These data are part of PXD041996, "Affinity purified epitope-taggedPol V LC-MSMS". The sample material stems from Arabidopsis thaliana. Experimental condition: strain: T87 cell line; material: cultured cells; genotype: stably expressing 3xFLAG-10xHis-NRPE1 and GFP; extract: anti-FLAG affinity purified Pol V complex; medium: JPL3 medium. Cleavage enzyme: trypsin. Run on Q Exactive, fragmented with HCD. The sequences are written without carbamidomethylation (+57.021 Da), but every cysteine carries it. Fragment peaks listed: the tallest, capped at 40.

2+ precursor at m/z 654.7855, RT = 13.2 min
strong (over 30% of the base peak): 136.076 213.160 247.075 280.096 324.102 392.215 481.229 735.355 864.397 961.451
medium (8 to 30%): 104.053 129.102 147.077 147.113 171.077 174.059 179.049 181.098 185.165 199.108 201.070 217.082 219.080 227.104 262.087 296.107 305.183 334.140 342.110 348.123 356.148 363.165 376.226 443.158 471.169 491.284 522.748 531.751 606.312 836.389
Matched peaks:
y1 +K 147.113
y3 +SA 305.183
y4 +S 392.215
y5 +V 491.284
y6 +D 606.312
y7 +E 735.355
y8 +E 864.397
y9 +P 961.451
y9++ 481.229
y10++ +T 531.751
b2 +MD 247.075
b3 +T 348.123
y1-H2O 129.102
y10-H2O++ 522.748
a2 219.080
int(TP-H2O) 181.098
int(TP) 199.108
int(DT) 217.082
int(PE) 227.104
int(PEE) 356.148
immonium M 104.053
Peptide call: MDTPEEDVSSAK - 0.99
Modifications: none | Elemental formula: C52H85N13O24S | Theoretical neutral mass: 1307.5551 Da | Mass error: +1.0 ppm | Intensity explained: 63% | Backbone bonds with an ion: 9 of 11 | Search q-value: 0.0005 | Observed mass: 1307.556 Da | Termini: one end was not made by the enzyme